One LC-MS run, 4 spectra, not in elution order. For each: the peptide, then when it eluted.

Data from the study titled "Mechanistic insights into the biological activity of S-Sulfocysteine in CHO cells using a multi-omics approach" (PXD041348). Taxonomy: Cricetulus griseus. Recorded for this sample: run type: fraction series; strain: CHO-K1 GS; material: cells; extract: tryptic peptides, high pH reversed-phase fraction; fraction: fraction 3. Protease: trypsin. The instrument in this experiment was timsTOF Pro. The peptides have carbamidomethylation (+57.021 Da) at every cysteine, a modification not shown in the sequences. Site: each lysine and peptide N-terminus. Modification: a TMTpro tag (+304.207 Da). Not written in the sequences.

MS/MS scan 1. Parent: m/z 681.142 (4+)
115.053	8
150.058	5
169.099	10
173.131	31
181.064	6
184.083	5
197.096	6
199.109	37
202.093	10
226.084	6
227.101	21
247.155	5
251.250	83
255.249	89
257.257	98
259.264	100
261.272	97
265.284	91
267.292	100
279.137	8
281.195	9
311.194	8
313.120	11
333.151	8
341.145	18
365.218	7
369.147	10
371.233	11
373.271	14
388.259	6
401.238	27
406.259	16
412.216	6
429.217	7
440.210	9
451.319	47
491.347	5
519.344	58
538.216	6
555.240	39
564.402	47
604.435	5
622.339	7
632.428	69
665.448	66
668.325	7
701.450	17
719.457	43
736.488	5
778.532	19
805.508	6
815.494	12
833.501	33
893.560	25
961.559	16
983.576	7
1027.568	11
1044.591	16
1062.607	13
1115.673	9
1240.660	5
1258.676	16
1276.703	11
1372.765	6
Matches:
* TILSNQTVDIPENVDITLK, 0.99
Annotated peaks: 341.145 = PEN internal, 406.259 = b1, 440.210 = PENV internal, 451.319 = y1, 491.347 = a2, 519.344 = b2, 555.240 = PENVD internal, 564.402 = y2, 604.435 = a3, 632.428 = b3, 665.448 = y3, 668.325 = PENVDI internal, 701.450 = b4-H2O, 719.457 = b4, 778.532 = y4, 805.508 = a5, 815.494 = b5-H2O, 833.501 = b5, 893.560 = y5, 961.559 = b6, 1044.591 = b7-H2O, 1062.607 = b7, 1276.703 = b9, 1372.765 = b10-NH3
Recorded at 149.3 min

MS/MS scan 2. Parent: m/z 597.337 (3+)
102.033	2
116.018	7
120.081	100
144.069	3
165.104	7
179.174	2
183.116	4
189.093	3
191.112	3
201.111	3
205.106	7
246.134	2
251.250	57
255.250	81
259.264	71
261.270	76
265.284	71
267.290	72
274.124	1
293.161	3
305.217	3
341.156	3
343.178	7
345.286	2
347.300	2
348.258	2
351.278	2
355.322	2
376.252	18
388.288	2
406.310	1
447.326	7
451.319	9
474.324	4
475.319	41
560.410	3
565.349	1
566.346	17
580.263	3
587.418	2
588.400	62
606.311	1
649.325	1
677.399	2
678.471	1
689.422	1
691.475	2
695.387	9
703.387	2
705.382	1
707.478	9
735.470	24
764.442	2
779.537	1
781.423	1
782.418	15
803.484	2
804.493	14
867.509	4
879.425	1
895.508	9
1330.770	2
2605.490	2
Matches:
* AVLFCLSEDK, 0.99
Annotated peaks: 120.081 = imm F, 348.258 = a1, 376.252 = b1, 447.326 = a2, 451.319 = y1, 475.319 = b2, 560.410 = a3, 566.346 = y2, 588.400 = b3, 695.387 = y3, 707.478 = a4, 735.470 = b4, 782.418 = y4, 867.509 = a5, 895.508 = b5
Recorded at 129.4 min

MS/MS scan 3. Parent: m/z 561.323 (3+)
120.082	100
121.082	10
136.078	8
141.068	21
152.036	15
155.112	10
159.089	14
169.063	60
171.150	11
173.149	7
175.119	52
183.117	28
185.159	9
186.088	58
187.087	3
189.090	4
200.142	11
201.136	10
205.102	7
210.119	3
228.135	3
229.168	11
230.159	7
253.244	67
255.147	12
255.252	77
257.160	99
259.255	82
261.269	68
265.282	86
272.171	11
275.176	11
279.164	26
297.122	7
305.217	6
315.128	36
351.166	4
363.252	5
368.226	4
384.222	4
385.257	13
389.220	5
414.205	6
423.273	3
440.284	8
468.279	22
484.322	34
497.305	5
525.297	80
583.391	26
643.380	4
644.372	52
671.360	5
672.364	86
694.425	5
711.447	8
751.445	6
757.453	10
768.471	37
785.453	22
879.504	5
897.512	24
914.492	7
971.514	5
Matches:
* YGFIEGQVVIPR, 0.99
Annotated peaks: 120.082 = imm F, 136.078 = imm Y, 175.119 = y1, 186.088 = GQ internal, 228.135 = QV internal, 255.147 = y2-NH3, 272.171 = y2, 315.128 = EGQ internal, 368.226 = y3-NH3, 384.222 = GQVV internal, 385.257 = y3, 440.284 = a1, 468.279 = b1, 484.322 = y4, 497.305 = a2, 525.297 = b2, 583.391 = y5, 644.372 = a3, 672.364 = b3, 694.425 = y6-NH3, 711.447 = y6, 751.445 = y7-NH3, 757.453 = a4, 768.471 = y7, 785.453 = b4, 879.504 = y8-H2O, 897.512 = y8, 914.492 = b5, 971.514 = b6
Recorded at 126.4 min

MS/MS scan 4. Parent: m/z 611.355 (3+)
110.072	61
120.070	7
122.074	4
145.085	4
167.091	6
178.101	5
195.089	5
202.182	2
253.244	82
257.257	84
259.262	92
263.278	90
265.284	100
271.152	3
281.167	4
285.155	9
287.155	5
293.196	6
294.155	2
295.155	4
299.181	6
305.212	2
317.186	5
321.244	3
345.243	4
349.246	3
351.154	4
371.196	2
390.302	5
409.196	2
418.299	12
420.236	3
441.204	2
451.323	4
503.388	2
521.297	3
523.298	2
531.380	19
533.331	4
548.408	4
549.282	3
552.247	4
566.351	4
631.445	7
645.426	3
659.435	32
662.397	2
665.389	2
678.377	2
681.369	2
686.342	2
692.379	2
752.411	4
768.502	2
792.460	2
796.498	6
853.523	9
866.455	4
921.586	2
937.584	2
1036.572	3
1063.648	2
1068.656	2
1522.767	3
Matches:
* LLQHGINADDK, 0.99
Annotated peaks: 110.072 = imm H, 285.155 = GIN internal, 305.212 = whole tag, 390.302 = a1, 418.299 = b1, 451.323 = y1, 503.388 = a2, 531.380 = b2, 566.351 = y2, 631.445 = a3, 659.435 = b3, 681.369 = y3, 752.411 = y4, 768.502 = a4, 796.498 = b4, 853.523 = b5, 866.455 = y5, 1036.572 = y7
Recorded at 83.3 min